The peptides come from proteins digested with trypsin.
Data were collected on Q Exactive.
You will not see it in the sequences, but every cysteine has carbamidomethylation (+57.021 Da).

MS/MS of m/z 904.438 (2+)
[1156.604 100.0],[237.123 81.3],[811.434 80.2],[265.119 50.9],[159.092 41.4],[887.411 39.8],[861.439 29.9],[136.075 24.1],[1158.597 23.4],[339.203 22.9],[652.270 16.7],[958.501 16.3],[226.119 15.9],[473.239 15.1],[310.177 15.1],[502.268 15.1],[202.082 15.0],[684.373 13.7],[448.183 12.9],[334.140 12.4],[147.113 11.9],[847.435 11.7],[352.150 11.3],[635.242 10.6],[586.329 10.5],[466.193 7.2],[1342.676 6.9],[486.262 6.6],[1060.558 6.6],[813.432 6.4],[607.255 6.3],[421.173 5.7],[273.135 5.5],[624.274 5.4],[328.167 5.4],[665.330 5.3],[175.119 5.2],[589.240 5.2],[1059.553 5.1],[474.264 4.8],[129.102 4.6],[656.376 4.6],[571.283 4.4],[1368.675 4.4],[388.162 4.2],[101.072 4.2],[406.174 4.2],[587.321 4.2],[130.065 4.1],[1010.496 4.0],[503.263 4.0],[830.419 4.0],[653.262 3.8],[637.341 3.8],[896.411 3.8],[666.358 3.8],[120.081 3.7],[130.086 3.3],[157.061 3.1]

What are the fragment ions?
101.07 is imm Q, 120.08 is imm F, 129.10 is y1-H2O, 130.09 is y1-NH3, 136.08 is imm Y, 147.11 is y1, 159.09 is imm W, 202.08 is internal SN, 226.12 is internal PQ, 237.12 is a2, 265.12 is b2, 310.18 is y2, 334.14 is b3-H2O, 339.20 is internal PQL, 352.15 is b3, 388.16 is internal SNW, 448.18 is b4-H2O, 466.19 is b4, 473.24 is y3, 502.27 is internal PQLY, 571.28 is internal PTFPQ, 586.33 is y4, 624.27 is a5, 635.24 is b5-NH3, 652.27 is b5, 665.33 is internal PQLYY, 684.37 is internal PTFPQL, 811.43 is y6, 958.50 is y7, 1059.55 is y8, 1060.56 is y8 isotope, 1156.60 is y9, 1342.68 is y10

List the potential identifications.
TYSNWPTFPQLYYK
Chance of being right: 0.99

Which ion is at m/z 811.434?
m/z 811.434 is assigned as y6, that is, the last 6 residues (PQLYYK), charge 1+.